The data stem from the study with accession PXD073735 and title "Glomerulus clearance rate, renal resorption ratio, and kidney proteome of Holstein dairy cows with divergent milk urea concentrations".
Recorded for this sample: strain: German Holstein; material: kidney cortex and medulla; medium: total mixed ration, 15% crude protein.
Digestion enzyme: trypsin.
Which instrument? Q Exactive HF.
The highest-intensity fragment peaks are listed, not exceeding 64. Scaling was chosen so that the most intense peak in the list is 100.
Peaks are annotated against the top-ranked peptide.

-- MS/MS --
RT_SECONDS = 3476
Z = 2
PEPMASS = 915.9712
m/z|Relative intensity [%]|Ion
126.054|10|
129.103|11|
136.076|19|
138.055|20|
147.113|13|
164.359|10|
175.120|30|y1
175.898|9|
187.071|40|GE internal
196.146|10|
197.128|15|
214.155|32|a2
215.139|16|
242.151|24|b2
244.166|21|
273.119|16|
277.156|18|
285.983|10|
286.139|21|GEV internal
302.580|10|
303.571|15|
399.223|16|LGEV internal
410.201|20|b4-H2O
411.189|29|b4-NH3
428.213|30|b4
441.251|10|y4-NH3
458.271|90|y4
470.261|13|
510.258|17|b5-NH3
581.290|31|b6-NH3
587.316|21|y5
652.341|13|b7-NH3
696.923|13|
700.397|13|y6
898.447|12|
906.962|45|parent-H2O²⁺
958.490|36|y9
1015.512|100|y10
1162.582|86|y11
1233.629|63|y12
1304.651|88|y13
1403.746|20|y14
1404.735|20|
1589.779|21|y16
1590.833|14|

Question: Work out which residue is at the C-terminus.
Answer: It is arginine (R).

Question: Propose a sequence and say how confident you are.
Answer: QLGEVAAFGGSNIEPSVR
Match confidence: 99%
Other possibilities: none

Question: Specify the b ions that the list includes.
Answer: b2 and b4.